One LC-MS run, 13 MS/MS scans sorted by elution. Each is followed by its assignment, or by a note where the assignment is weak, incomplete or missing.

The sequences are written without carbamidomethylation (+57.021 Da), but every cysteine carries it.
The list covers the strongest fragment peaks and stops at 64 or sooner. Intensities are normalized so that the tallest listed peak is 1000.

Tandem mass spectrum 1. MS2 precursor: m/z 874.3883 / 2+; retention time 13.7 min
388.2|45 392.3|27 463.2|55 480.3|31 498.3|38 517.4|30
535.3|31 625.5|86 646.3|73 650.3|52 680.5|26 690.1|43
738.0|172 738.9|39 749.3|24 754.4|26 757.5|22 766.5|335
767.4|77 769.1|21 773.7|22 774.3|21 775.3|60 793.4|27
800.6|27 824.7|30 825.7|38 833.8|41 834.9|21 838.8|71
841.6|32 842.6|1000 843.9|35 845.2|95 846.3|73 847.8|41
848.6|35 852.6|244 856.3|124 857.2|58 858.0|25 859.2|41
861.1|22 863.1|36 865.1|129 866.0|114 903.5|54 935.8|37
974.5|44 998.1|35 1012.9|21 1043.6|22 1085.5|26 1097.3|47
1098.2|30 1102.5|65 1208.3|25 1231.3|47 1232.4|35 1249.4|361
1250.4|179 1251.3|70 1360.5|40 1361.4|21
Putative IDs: {"[-17.0265]-QEEEM[+15.9949]QAKEEELQK": "99%"}
Calculated monoisotopic mass: 1746.7618 Da
Mass error: +0.1 ppm
Explained intensity: 24%
Bonds covered: 6 of 13
Ions assigned: 388.2 = y(3), 517.4 = y(4), 775.3 = y(6), 903.5 = y(7), 974.5 = y(8), 1249.4 = y(10), 625.5 = y(10)²⁺, 774.3 = b(6), 845.2 = b(7), 1360.5 = b(11), 865.1 = precursor-H2O²⁺, 1250.4 = y(10) M+1, 1361.4 = b(11) M+1

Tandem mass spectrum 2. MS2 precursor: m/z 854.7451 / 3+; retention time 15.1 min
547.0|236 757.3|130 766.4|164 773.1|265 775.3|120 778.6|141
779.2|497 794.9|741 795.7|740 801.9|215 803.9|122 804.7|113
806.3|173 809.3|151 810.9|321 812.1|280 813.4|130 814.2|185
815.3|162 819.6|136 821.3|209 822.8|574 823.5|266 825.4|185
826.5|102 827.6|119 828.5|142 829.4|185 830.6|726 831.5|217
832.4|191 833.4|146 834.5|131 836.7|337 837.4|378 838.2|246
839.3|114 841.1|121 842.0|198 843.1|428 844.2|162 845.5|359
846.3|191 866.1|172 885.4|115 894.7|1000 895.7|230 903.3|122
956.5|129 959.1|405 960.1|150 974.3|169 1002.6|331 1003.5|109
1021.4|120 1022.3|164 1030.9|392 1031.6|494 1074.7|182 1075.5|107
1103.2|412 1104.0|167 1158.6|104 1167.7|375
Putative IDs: {"VEEGSGSEGAAPGAAAEPGVGPGREPAR": "90%"}
Calculated monoisotopic mass: 2561.2106 Da
Mass error: +1.1 ppm
Explained intensity: 35%
Bonds covered: 10 of 27
Ions assigned: 547.0 = y(11)²⁺, 794.9 = y(17)²⁺, 830.6 = y(18)²⁺, 866.1 = y(19)²⁺, 894.7 = y(20)²⁺, 959.1 = y(21)²⁺, 1002.6 = y(22)²⁺, 1030.9 = y(23)²⁺, 1103.2 = y(25)²⁺, 1167.7 = y(26)²⁺, 775.3 = b(8), 903.3 = b(10), 974.3 = b(11), 757.3 = b(8)-H2O, 885.4 = b(10)-H2O or y(20)-H2O²⁺, 1074.7 = y(24)²⁺ or y(11)-H2O

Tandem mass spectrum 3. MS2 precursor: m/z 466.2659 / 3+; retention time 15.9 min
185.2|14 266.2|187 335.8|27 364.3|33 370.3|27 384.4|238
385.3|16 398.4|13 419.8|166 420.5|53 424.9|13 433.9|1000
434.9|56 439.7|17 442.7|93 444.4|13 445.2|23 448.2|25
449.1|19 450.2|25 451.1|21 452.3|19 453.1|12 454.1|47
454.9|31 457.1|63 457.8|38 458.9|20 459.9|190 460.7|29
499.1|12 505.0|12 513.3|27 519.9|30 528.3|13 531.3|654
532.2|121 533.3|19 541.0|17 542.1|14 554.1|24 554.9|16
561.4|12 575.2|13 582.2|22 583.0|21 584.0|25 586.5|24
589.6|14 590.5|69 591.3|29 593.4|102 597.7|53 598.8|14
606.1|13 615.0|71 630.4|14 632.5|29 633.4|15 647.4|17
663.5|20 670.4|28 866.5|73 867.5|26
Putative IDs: {"APLKPYPVPTADK": "99%"}
Calculated monoisotopic mass: 1395.7762 Da
Mass error: -0.2 ppm
Explained intensity: 62%
Bonds covered: 5 of 12
Ions assigned: 531.3 = y(5), 266.2 = y(5)²⁺, 364.3 = y(7)²⁺, 615.0 = y(11)²⁺, 663.5 = y(12)²⁺, 442.7 = y(12)³⁺, 670.4 = b(6), 335.8 = b(6)²⁺, 384.4 = b(7)²⁺, 866.5 = b(8), 433.9 = b(8)²⁺, 513.3 = y(5)-H2O, 532.2 = y(5) M+1, 867.5 = b(8) M+1

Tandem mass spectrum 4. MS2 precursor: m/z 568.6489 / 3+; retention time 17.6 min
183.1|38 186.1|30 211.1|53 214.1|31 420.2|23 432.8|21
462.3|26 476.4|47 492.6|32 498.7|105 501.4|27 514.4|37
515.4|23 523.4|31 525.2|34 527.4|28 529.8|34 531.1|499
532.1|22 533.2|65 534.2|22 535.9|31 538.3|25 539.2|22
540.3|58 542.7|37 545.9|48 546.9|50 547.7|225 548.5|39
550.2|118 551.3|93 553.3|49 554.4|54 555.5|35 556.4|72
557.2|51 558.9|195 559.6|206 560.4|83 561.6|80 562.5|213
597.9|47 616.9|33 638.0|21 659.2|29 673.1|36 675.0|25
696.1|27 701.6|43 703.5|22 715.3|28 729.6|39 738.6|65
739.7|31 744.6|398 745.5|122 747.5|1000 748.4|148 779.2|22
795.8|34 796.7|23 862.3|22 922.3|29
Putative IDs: {"LPPETKDHAVDLIQK": "99%"}
Calculated monoisotopic mass: 1702.9254 Da
Mass error: -0.3 ppm
Explained intensity: 37%
Bonds covered: 5 of 14
Ions assigned: 501.4 = y(4), 462.3 = y(8)²⁺, 747.5 = y(13)²⁺, 498.7 = y(13)³⁺, 531.1 = y(14)³⁺, 211.1 = b(2), 538.3 = b(5), 562.5 = precursor-H2O³⁺

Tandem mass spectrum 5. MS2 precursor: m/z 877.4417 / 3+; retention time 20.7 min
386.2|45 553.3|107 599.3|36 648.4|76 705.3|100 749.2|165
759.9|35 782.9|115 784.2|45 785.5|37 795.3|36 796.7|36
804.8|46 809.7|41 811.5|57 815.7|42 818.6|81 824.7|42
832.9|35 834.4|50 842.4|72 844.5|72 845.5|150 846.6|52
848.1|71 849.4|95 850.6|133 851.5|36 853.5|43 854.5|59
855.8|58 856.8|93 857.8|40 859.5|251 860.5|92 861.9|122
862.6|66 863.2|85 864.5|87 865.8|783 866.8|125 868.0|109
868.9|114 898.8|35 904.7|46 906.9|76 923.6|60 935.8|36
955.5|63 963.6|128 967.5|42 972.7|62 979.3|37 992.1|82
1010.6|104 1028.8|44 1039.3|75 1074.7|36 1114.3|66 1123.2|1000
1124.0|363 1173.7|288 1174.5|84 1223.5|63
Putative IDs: {"ANVTPQSSSELRPTTTAALGPGM[+15.9949]EAK": "90%"}
Calculated monoisotopic mass: 2629.3017 Da
Mass error: +0.6 ppm
Explained intensity: 34%
Bonds covered: 8 of 25
Ions assigned: 648.4 = y(6), 705.3 = y(7), 818.6 = y(8), 923.6 = y(18)²⁺, 1010.6 = y(20)²⁺, 1074.7 = y(21)²⁺, 1123.2 = y(22)²⁺, 749.2 = y(22)³⁺, 1173.7 = y(23)²⁺, 782.9 = y(23)³⁺, 386.2 = b(4), 963.6 = b(19)²⁺, 992.1 = b(20)²⁺, 854.5 = b(9)-H2O

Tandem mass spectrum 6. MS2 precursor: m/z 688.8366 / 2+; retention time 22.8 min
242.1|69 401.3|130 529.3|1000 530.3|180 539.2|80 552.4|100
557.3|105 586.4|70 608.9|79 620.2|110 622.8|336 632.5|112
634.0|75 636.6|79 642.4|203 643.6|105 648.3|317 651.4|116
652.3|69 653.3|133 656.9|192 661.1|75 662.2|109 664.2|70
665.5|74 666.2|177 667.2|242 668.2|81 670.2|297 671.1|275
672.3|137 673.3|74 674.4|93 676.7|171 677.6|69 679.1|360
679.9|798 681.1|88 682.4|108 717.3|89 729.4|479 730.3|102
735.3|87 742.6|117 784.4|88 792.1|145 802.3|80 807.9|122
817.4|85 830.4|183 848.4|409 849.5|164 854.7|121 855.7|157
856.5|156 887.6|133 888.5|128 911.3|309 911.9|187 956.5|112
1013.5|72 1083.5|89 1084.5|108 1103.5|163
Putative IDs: {"LCM[+15.9949]GGISLPEQR": "99%"}
Calculated monoisotopic mass: 1375.6588 Da
Mass error: -0.1 ppm
Explained intensity: 41%
Bonds covered: 6 of 11
Ions assigned: 529.3 = y(4), 642.4 = y(5), 729.4 = y(6), 956.5 = y(9), 1103.5 = y(10), 552.4 = y(10)²⁺, 632.5 = y(11)²⁺, 648.3 = b(6), 735.3 = b(7), 848.4 = b(8), 717.3 = b(7)-H2O, 830.4 = b(8)-H2O, 679.9 = precursor-H2O²⁺, 530.3 = y(4) M+1, 730.3 = y(6) M+1, 849.5 = b(8) M+1

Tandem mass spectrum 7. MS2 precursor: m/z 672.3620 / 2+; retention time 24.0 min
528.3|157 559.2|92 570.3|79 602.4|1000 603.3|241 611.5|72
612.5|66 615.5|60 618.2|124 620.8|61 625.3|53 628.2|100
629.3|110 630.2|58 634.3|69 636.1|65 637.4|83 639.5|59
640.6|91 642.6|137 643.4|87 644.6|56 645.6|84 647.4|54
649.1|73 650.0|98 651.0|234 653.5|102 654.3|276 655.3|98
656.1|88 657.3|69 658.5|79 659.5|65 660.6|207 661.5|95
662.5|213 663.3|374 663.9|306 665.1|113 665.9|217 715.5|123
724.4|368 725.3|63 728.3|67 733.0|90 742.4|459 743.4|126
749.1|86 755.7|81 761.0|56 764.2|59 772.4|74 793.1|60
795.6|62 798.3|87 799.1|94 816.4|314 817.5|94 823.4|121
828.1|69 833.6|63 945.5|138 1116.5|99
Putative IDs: {"VADLETIPTATGR": "90%"}
Calculated monoisotopic mass: 1342.7092 Da
Mass error: +0.2 ppm
Explained intensity: 42%
Bonds covered: 4 of 12
Ions assigned: 602.4 = y(6), 715.5 = y(7), 816.4 = y(8), 945.5 = y(9), 528.3 = b(5), 629.3 = b(6), 742.4 = b(7), 724.4 = b(7)-H2O, 663.3 = precursor-H2O²⁺, 603.3 = y(6) M+1, 630.2 = b(6) M+1, 725.3 = b(7)-H2O M+1, 743.4 = b(7) M+1, 817.5 = y(8) M+1

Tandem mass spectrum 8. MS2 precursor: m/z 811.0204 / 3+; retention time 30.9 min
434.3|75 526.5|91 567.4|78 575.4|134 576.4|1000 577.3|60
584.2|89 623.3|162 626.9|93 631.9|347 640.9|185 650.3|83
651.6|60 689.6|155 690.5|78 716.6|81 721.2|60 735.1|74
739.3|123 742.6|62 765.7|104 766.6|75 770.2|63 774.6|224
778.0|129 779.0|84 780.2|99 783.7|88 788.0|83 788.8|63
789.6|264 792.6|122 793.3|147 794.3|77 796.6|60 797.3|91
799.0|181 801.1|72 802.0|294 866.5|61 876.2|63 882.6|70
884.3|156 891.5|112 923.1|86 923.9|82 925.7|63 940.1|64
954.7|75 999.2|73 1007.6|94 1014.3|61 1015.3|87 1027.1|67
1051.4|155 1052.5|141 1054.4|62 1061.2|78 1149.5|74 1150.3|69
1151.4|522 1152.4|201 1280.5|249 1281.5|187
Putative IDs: {"M[+15.9949]YSVNGHAFGSLPGLSM[+15.9949]CAEDR": "90%"}
Calculated monoisotopic mass: 2430.0403 Da
Mass error: -0.4 ppm
Explained intensity: 49%
Bonds covered: 8 of 21
Ions assigned: 650.3 = y(5), 797.3 = y(6), 884.3 = y(7), 1054.4 = y(9), 1151.4 = y(10), 576.4 = y(10)²⁺, 1061.2 = y(20)²⁺, 876.2 = b(8), 584.2 = b(11)²⁺, 1280.5 = b(12), 640.9 = b(12)²⁺, 689.6 = b(13)²⁺, 774.6 = b(15)²⁺, 891.5 = b(17)²⁺, 780.2 = y(6)-NH3, 1149.5 = b(11)-H2O, 575.4 = b(11)-H2O²⁺, 631.9 = b(12)-H2O²⁺, 1152.4 = y(10) M+1, 1281.5 = b(12) M+1

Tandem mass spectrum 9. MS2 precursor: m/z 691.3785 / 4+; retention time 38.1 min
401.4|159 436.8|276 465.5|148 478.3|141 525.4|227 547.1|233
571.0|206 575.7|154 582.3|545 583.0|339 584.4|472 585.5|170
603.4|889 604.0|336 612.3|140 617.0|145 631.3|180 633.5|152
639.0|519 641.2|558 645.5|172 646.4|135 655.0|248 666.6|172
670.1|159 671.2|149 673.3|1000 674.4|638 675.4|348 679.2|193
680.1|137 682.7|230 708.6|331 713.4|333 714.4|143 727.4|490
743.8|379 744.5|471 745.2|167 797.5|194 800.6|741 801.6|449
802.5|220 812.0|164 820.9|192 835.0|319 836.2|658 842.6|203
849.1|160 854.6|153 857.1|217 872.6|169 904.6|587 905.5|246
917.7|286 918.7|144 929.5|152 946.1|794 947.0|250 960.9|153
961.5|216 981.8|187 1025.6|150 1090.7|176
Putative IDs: {"RPYTVAIAGYALAQM[+15.9949]GKLEEPLLNK": "99%"}
Calculated monoisotopic mass: 2761.4837 Da
Mass error: +0.4 ppm
Explained intensity: 52%
Bonds covered: 13 of 24
Ions assigned: 584.4 = y(5), 713.4 = y(6), 842.6 = y(7), 708.6 = y(12)²⁺, 743.8 = y(13)²⁺, 800.6 = y(14)²⁺, 836.2 = y(15)²⁺, 917.7 = y(16)²⁺, 612.3 = y(16)³⁺, 946.1 = y(17)²⁺, 631.3 = y(17)³⁺, 981.8 = y(18)²⁺, 655.0 = y(18)³⁺, 401.4 = b(7)²⁺, 872.6 = b(8), 436.8 = b(8)²⁺, 929.5 = b(9), 465.5 = b(9)²⁺, 547.1 = b(10)²⁺, 582.3 = b(11)²⁺, 639.0 = b(12)²⁺, 812.0 = b(15)²⁺, 904.6 = b(17)²⁺, 641.2 = b(18)³⁺, 1025.6 = b(19)²⁺, 727.4 = b(20)³⁺, 835.0 = b(23)³⁺, 854.6 = b(8)-H2O, 585.5 = y(5) M+1, 714.4 = y(6) M+1

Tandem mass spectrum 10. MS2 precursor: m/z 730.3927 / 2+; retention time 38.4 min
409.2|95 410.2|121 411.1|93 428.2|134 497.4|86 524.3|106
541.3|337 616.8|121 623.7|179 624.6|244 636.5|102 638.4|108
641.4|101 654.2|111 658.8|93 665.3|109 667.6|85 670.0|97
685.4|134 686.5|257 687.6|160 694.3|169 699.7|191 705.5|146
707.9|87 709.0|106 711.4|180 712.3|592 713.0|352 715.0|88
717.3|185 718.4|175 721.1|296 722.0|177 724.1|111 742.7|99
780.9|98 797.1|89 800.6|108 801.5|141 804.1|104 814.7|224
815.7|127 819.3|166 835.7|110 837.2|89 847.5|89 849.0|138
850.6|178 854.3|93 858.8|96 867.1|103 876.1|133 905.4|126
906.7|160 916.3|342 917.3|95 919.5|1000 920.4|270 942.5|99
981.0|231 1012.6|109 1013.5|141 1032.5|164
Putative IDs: {"LANELPDLFQTAK": "60%", "none of these": "40%"}
Ions assigned: 919.5 = y(8), 1032.5 = y(9), 428.2 = b(4), 541.3 = b(5), 1013.5 = b(9), 410.2 = b(4)-H2O, 524.3 = b(5)-NH3, 638.4 = b(6) or y(11)²⁺, 920.4 = y(8) M+1

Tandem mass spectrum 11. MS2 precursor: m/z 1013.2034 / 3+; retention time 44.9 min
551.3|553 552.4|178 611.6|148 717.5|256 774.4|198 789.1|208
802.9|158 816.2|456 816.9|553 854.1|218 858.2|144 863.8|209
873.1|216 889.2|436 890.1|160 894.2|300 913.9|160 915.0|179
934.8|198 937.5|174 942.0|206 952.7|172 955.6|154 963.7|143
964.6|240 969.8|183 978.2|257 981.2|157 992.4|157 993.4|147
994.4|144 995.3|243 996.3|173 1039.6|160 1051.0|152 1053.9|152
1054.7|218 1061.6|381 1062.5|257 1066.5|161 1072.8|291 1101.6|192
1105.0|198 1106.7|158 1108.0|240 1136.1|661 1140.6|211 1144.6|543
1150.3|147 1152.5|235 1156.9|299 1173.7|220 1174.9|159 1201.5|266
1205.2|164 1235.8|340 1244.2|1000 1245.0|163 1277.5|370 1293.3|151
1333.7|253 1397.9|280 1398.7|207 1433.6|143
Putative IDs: {"HGLASLTAELLQQGANPNLQTEEAPPLPK": "90%"}
Calculated monoisotopic mass: 3036.5880 Da
Mass error: +0.1 ppm
Explained intensity: 18%
Bonds covered: 5 of 28
Ions assigned: 551.3 = y(5), 1433.6 = y(13), 717.5 = y(13)²⁺, 774.4 = y(14)²⁺, 1106.7 = b(11), 802.9 = b(16)²⁺, 1244.2 = b(24)²⁺, 1397.9 = b(27)²⁺, 552.4 = y(5) M+1

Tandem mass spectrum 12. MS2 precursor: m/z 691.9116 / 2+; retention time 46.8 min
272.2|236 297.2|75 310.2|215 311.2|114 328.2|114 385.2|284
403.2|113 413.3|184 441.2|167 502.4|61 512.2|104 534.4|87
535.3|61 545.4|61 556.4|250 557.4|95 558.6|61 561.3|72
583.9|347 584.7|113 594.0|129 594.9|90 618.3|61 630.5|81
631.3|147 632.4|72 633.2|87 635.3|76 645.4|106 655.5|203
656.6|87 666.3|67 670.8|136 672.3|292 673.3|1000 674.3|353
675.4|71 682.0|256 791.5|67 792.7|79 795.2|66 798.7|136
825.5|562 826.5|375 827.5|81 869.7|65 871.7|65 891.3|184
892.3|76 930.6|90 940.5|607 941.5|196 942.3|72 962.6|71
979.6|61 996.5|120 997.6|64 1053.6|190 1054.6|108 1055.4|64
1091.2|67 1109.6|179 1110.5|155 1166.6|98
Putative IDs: not identified

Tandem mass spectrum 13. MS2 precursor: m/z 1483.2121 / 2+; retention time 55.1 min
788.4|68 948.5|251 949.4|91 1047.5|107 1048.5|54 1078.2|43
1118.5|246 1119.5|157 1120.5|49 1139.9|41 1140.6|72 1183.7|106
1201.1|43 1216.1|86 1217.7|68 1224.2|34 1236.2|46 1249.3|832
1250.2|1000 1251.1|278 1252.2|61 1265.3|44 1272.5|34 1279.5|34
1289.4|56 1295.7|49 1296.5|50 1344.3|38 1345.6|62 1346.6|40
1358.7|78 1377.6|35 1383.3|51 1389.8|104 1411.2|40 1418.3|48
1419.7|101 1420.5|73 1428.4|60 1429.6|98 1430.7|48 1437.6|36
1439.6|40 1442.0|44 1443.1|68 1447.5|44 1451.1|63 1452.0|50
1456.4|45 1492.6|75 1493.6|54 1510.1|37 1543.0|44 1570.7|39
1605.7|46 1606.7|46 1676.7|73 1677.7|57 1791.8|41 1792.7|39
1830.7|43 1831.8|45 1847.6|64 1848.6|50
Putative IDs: {"ISGNLDSPEGGFDAIM[+15.9949]QVAVCGSLIGWR": "90%"}
Calculated monoisotopic mass: 2964.4110 Da
Mass error: -0.4 ppm
Explained intensity: 31%
Bonds covered: 11 of 27
Ions assigned: 788.4 = y(7), 948.5 = y(8), 1047.5 = y(9), 1118.5 = y(10), 1217.7 = y(11), 1345.6 = y(12), 1492.6 = y(13), 1605.7 = y(14), 1676.7 = y(15), 1791.8 = y(16), 1183.7 = y(22)²⁺, 1289.4 = b(13), 1272.5 = b(13)-NH3, 1830.7 = b(18)-NH3, 949.4 = y(8) M+1, 1048.5 = y(9) M+1, 1119.5 = y(10) M+1, 1346.6 = y(12) M+1, 1493.6 = y(13) M+1, 1606.7 = y(14) M+1, 1677.7 = y(15) M+1, 1792.7 = y(16) M+1, 1831.8 = b(18)-NH3 M+1

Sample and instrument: Derived from Equus caballus. The digesting enzyme was trypsin. Instrument = Orbitrap Fusion. Expect fragment mass errors of up to 0.5 m/z.